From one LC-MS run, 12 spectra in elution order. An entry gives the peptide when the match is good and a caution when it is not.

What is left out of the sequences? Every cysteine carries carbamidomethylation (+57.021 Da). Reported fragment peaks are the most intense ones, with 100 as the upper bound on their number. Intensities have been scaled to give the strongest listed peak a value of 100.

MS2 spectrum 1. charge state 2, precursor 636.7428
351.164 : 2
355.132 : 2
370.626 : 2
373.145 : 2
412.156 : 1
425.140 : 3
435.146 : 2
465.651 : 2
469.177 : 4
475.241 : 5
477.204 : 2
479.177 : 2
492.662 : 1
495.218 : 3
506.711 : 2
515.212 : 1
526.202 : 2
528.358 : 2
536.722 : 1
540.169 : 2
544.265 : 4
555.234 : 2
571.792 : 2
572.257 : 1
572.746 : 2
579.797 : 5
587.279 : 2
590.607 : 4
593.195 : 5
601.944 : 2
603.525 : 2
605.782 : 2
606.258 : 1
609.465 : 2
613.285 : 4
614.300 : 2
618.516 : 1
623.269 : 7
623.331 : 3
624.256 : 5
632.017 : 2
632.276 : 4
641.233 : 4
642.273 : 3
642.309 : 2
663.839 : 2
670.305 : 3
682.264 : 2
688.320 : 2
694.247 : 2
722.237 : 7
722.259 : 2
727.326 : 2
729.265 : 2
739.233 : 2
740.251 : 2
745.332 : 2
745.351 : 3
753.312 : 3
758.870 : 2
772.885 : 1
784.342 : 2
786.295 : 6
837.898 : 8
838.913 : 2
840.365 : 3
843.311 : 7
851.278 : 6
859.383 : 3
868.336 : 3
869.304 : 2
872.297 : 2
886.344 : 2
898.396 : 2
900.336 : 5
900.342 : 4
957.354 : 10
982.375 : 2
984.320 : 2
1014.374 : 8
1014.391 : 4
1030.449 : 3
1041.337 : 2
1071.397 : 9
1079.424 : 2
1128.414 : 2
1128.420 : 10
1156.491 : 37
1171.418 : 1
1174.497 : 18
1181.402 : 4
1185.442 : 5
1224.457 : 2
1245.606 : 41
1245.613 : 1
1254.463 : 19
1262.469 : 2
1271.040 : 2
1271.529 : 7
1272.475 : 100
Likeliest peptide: SGGGGGGGGSS(+79.97)WGGR, more likely than not, 80%; SGGGGGGGGS(+79.97)SWGGR, less likely, 20%
Localization is not certain.
Assignments, assuming the first: 1272.475 precursor+ | 1128.420 y13+ | 957.354 y10+ | 1071.397 y12+ | 1014.374 y11+ | 843.311 y8+ | 786.295 y7+ | 1185.442 y14+ | 900.336 y9+ | 475.241 y4+ | 469.177 b8-H2O+ | 544.265 y5-H3PO4+ | 1030.449 y13-H3PO4+ | 859.383 y10-H3PO4+ | 688.320 y7-H3PO4+ | 373.145 b6+ | 886.344 b12-H3PO4+ | 984.320 b12+ | 526.202 b9-H2O+ | 355.132 b6-H2O+ | 729.265 y6+ | 745.332 y8-H3PO4+ | 479.177 y10++ | 1041.337 b13+ | 412.156 b7-H2O+

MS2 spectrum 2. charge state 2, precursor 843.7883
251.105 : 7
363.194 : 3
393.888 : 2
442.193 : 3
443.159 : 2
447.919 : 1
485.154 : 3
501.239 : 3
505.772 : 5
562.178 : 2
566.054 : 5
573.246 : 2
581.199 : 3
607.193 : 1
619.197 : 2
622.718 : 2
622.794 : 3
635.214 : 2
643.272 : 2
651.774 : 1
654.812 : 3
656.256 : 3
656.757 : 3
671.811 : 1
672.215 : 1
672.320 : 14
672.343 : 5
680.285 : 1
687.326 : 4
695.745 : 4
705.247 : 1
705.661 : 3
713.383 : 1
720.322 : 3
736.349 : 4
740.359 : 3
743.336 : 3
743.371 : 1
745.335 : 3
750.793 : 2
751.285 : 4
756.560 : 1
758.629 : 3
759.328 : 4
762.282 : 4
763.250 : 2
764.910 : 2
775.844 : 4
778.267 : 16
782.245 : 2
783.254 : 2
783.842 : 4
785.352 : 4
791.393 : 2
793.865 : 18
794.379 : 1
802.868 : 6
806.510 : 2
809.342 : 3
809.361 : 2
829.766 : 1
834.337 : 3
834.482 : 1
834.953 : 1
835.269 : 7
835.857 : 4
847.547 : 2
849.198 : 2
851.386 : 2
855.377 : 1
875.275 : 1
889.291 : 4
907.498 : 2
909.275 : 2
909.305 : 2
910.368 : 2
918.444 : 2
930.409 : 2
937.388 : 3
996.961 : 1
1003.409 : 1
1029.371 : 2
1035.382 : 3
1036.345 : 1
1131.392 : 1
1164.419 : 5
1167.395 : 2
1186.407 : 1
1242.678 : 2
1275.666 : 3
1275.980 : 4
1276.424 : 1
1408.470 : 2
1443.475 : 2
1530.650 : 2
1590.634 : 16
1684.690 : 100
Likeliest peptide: DYDEEEQGYDS(+79.97)EK, more likely than not, 80%; DYDEEEQGY(+79.97)DSEK, less likely, 10%
Localization is not certain.
Assignments, assuming the first: 778.267 y6+ | 251.105 a2+ | 835.269 precursor-NH3++ | 1164.419 y9+ | 695.745 y11-H2O++ | 889.291 y7-NH3+ | 937.388 y8-H3PO4+ | 1035.382 y8+ | 443.159 y3+ | 1408.470 y11+ | 909.305 b7+ | 763.250 b6-H2O+ | 1276.424 y10-NH3+ | 680.285 y6-H3PO4+

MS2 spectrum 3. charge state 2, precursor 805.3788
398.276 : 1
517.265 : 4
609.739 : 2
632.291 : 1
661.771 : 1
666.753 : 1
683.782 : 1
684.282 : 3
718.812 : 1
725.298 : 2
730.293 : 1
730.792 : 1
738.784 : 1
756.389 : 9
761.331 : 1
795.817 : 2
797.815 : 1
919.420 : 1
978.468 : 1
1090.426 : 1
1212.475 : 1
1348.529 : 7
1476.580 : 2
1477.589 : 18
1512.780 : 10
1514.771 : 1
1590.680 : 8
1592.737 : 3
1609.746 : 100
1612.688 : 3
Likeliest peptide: VAKVS(+79.97)QGVEDGPDTK, highly likely, 90%
Mass error: +2.1 ppm; Order taken from the database: V1-V4, S5-V8, G11-K15
Assignments: 1609.746 precursor+ | 756.389 precursor-H3PO4++ | 517.265 y5+ | 761.331 y7+ | 978.468 b9+ | 1212.475 y11+ | 398.276 b4+ | 632.291 y6+

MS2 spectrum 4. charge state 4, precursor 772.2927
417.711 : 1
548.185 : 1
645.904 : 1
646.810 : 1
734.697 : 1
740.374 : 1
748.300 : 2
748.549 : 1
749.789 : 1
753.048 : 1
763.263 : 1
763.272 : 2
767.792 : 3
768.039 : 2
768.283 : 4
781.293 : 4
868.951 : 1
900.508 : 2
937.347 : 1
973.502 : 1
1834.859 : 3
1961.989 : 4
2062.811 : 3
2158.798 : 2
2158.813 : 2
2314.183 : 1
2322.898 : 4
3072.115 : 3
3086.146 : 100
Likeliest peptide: CRDDSFFGETSHNY(+79.97)HKFDSEY(+79.97)ER, about even, 40%; CRDDSFFGETSHNY(+79.97)HKFDS(+79.97)EYER, less likely, 5%; CRDDSFFGETS(+79.97)HNYHKFDSEY(+79.97)ER, less likely, 5%
Localization is not certain.
Assignments, assuming the first: 3086.146 precursor+ | 781.293 b6+ | 768.283 precursor-NH3++++ 13C | 767.792 precursor-H2O++++ | 763.272 b6-H2O+ | 2158.798 y16+ | 768.039 precursor-NH3++++ | 763.263 y5+

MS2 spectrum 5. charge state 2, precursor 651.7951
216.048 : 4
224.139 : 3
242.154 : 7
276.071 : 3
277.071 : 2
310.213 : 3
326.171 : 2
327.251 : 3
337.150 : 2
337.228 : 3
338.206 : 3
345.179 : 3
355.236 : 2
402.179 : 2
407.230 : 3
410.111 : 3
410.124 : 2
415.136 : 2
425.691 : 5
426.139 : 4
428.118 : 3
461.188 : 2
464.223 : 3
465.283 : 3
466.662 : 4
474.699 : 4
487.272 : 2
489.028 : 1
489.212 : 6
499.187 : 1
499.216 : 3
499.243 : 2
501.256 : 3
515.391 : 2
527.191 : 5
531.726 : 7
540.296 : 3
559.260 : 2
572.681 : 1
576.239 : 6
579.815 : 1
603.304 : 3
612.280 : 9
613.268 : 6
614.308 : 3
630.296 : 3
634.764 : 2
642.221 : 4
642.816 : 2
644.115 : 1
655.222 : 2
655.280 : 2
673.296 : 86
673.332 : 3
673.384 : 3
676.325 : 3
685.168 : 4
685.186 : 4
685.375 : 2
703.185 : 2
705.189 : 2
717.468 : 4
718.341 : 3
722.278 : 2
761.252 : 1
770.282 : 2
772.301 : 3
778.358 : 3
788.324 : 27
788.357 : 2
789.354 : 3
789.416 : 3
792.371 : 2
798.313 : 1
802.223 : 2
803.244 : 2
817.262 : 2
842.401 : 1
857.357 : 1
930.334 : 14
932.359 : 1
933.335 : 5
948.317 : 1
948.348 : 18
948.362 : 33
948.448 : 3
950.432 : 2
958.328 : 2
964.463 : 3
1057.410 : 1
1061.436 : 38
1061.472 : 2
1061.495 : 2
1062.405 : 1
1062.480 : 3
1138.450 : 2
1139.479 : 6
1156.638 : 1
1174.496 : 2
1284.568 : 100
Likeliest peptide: QLICDPSY(+79.97)VK, almost certain, 99%
Mass error: +2.3 ppm; Order taken from the database: Q1-L2, V9-K10
Assignments: 673.296 y5+ | 1061.436 y8+ | 788.324 y6+ | 948.348 y7+ | 930.334 y7-H2O+ | 612.280 b5-H2O+ | 242.154 b2+ | 613.268 b5-NH3+ | 576.239 y4+ | 489.212 y3+ | 527.191 internal PSY(+79.97)V | 630.296 b5+ | 338.206 b3-NH3+ | 224.139 b2-H2O+ | 337.228 b3-H2O+ | 355.236 b3+ | 1138.450 b9-H2O+ | 337.150 y5++ | 655.280 y5-H2O+ | 1057.410 b8+

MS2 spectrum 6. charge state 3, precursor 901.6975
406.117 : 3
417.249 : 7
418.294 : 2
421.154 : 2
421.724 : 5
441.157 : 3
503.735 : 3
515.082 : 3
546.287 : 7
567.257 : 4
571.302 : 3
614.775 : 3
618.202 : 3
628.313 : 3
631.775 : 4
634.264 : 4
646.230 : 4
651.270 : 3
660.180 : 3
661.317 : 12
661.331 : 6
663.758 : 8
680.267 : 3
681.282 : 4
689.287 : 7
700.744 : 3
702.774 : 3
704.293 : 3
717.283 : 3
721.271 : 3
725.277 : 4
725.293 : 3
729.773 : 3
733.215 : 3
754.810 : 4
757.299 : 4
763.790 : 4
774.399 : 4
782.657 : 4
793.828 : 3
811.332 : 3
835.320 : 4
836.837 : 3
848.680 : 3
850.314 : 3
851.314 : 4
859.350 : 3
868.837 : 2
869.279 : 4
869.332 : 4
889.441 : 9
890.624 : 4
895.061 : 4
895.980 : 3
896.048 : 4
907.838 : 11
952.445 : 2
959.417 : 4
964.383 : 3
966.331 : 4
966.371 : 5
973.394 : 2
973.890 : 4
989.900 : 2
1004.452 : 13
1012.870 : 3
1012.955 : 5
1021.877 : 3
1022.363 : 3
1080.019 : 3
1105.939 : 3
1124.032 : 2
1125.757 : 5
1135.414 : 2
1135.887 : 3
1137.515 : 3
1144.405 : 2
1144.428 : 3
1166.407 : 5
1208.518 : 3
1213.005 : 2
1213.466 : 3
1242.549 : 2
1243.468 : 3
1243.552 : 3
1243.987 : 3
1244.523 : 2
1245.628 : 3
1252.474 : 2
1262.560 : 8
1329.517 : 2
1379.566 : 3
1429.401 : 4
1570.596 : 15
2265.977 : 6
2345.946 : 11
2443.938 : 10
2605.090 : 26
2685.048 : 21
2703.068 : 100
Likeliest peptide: S(+79.97)LGKDGSLEDDEDEEDDLDEGVGGK, more likely than not, 70%; SLGKDGS(+79.97)LEDDEDEEDDLDEGVGGK, less likely, 30%
Localization is not certain.
Assignments, assuming the first: 2703.068 precursor+ | 1570.596 b14+ | 1004.452 y10+ | 661.317 y7+ | 907.838 b16++ | 889.441 y9+ | 1262.560 y12+ | 663.758 b12++ | 689.287 y13++ | 417.249 y5+ | 546.287 y6+ | 567.257 y11++ | 631.775 y12++ | 774.399 y8+ | 869.332 y16++ 13C | 850.314 b15++ | 1021.877 b18++ | 614.775 b12-H3PO4++ | 725.293 b7+ | 721.271 b13++ | 1012.870 b18-H2O++ | 1213.466 b22-NH3++ | 811.332 y15++ | 1244.523 y12-H2O+ | 1135.414 b20-NH3++ | 989.900 y18++ | 868.837 y16++

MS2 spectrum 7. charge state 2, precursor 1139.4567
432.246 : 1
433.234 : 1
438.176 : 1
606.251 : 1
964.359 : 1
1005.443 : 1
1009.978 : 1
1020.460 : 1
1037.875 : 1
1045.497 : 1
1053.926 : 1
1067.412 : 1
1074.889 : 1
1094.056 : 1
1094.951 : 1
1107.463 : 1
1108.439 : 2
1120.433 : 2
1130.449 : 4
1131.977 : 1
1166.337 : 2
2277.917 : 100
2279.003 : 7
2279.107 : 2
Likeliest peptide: GNHETDNM(+15.99)NQIY(+79.97)GFEGEVK, about even, 50%; GNHET(+79.97)DNM(+15.99)NQIYGFEGEVK, less likely, 10%
Localization is not certain.
Assignments, assuming the first: 2277.917 precursor+ | 1130.449 precursor-H2O++ | 1053.926 y17++ | 1107.463 precursor-CH4SO++ | 432.246 y4+ | 438.176 b4+

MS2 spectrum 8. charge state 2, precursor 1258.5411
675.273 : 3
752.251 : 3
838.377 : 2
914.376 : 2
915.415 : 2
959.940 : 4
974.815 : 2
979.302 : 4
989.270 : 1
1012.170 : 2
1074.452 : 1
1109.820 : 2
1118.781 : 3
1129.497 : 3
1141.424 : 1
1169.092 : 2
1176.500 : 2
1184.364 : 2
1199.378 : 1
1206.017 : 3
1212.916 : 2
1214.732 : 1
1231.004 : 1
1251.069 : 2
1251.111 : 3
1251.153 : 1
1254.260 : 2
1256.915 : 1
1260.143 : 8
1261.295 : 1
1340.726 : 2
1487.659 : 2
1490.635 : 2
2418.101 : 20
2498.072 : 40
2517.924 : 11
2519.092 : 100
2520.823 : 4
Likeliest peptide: EESSELEQPFAQDTSS(+79.97)VGPDRK, more likely than not, 80%; EESSELEQPFAQDTS(+79.97)SVGPDRK, less likely, 5%
Localization is not certain.
Assignments, assuming the first: 675.273 b6+ | 1129.497 y20++ | 1487.659 y13+ | 838.377 y7+ | 1490.635 b13+ | 914.376 b8-H2O+ | 1176.500 b10+

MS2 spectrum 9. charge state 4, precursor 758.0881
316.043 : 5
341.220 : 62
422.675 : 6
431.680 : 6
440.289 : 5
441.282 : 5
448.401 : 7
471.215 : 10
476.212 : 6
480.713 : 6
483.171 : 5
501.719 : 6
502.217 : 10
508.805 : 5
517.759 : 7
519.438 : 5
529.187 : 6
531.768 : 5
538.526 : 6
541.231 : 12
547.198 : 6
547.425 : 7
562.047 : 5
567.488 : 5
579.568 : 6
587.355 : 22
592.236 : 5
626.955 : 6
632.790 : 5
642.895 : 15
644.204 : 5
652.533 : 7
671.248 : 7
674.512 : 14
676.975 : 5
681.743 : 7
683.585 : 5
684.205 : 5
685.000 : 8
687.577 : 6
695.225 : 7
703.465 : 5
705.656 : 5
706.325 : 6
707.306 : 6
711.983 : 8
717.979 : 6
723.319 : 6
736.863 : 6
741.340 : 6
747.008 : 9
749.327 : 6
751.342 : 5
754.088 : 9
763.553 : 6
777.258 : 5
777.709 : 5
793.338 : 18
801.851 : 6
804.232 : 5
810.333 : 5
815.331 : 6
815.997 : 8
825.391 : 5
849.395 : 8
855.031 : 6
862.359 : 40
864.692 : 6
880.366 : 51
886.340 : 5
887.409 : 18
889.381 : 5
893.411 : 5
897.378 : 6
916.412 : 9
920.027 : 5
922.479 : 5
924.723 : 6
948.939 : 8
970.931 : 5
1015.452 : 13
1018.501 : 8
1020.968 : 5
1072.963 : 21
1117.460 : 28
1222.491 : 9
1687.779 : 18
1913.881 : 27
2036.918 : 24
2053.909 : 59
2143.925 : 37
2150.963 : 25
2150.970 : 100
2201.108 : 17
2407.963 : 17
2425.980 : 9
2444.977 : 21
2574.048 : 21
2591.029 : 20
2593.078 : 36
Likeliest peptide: EKENGFSSPPQIKDEPEDDGY(+79.97)FVPPK, highly likely, 90%
Mass error: -4.8 ppm; Order taken from the database: E1-K2, E3-S8, P10-E17, G20-Y21, P24-K26
Assignments: 2150.970 y18+ | 341.220 y3+ | 2053.909 y17+ | 862.359 b8-NH3+ | 1117.460 y9+ | 2036.918 y17-NH3+ | 587.355 y5+ | 887.409 y7+ | 541.231 b5-NH3+ | 2425.980 b21-NH3+ | 547.198 internal GY(+79.97)FV | 924.723 y24+++ | 501.719 y8++ | 431.680 b8-NH3++ | 440.289 y4+

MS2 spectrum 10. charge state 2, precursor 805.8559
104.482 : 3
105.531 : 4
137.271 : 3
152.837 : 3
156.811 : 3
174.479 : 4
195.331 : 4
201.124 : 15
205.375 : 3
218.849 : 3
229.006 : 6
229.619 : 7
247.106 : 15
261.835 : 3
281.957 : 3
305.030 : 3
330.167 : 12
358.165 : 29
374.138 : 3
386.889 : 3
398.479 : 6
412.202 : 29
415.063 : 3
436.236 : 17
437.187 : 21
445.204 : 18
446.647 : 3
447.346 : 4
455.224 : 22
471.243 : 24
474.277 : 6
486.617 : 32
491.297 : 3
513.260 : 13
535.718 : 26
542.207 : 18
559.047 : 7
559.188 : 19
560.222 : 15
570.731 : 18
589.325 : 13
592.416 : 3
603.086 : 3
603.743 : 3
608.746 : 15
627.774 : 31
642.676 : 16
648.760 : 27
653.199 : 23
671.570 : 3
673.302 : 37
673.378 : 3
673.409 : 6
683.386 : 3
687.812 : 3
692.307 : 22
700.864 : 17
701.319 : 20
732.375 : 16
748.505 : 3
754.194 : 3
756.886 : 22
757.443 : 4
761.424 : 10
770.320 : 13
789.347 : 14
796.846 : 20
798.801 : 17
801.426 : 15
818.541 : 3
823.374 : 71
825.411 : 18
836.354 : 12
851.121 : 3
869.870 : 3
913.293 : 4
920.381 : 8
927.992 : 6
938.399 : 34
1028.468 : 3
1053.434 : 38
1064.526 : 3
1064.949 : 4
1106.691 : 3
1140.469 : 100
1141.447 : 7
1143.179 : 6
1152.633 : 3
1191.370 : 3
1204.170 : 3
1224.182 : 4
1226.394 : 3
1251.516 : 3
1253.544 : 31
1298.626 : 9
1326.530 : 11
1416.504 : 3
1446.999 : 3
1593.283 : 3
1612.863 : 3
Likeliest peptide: DIELSDDPYDCIR, highly likely, 90%
Mass error: +2.6 ppm; Order taken from the database: D1-E3, P8-R13
Assignments: 1140.469 y9+ | 823.374 y6+ | 1053.434 y8+ | 673.302 b6+ | 938.399 y7+ | 1253.544 y10+ | 358.165 b3+ | 471.243 b4+ | 796.846 precursor-H2O++ | 570.731 y9++ | 201.124 a2+ | 770.320 b7-H2O+ | 330.167 a3+ | 920.381 y7-H2O+

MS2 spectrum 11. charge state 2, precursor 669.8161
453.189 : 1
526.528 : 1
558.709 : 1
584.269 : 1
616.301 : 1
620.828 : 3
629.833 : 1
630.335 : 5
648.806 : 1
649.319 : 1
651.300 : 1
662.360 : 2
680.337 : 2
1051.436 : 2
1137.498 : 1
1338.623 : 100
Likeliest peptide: Y(+79.97)FIRDEFLR, about even, 60%
Assignments: 1338.623 precursor+ | 620.828 precursor-H3PO4++ | 1051.436 b7+

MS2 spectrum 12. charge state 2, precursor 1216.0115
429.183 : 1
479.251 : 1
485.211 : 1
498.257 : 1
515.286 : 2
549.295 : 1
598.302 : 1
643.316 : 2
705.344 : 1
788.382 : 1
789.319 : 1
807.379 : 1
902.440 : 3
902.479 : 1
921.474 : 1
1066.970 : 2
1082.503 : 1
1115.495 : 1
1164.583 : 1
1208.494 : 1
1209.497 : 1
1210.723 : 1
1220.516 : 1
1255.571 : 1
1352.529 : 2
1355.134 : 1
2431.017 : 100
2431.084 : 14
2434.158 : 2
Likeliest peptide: QWNTLYLCGTDEY(+79.97)GTATETK, about even, 40%; QWNTLYLCGTDEYGT(+79.97)ATETK, less likely, 10%; QWNTLYLCGT(+79.97)DEYGTATETK, less likely, 5%
Localization is not certain.
Assignments, assuming the first: 2431.017 precursor+ | 902.440 b7-NH3+ | 1352.529 y12+ | 643.316 b5+ | 429.183 b3+ | 549.295 y5+ | 1220.516 b10-NH3+ | 788.382 b6-H2O+

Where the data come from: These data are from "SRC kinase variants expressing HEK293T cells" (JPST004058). organism=Homo sapiens. Experimental condition: strain: HEK293T; material: cell lysate; extract: TiO2 phosphopeptide enrichment. The protein sample was treated with trypsin for digestion.